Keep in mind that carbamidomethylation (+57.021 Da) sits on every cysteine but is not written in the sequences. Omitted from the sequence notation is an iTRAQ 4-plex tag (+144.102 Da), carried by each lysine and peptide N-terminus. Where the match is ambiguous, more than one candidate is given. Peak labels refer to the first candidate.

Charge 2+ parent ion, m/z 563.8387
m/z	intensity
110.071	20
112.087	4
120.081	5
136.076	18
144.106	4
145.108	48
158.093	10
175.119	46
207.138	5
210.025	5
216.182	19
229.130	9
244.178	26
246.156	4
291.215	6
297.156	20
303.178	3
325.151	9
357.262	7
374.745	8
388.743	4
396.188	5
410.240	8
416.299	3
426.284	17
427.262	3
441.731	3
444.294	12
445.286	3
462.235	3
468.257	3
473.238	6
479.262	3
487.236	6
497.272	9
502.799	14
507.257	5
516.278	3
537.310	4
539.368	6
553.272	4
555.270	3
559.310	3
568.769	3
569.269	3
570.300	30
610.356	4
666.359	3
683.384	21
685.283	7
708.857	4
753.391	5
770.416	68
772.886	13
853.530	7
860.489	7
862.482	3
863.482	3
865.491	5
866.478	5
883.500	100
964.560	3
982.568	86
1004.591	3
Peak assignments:
  175.119 y1+ +R
  246.156 y2+ +A
  570.300 y6+
  683.384 y7+ +I
  770.416 y8+ +S
  883.500 y9+ +L
  244.178 b1+ +V
  357.262 b2+ +L
  444.294 b3+ +S
  158.093 y1-NH3+
  229.130 y2-NH3+
  553.272 y6-NH3+
  666.359 y7-NH3+
  753.391 y8-NH3+
  865.491 y9-H2O+
  866.478 y9-NH3+
  426.284 b3-H2O+
  539.368 b4-H2O+
  216.182 a1+
  416.299 a3+
  325.151 int IGD[Dehydrated]G
  112.087 R-NH3 immonium
  145.108 intact tag
Match: VLSIGD[Dehydrated]GIAR, 0.85
Formula: C47[13C]3H87N14[15N]O14
Calculated mass: 1125.6628 Da
Precursor mass error: +0.0 ppm
Share of listed intensity explained: 58%
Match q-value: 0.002
From protein: ATP synthase F(1) complex subunit alpha, mitochondrial (Atp5f1a, Q03265)
Measured neutral mass: 1125.663 Da
Order taken from the database: G5-I8

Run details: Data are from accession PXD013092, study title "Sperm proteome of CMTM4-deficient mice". Organism: Mus musculus. The sample: material: sperm; itraq mix: Cmtm4 knockout and wild type. Proteins were proteolysed with trypsin. Spectra from Q Exactive.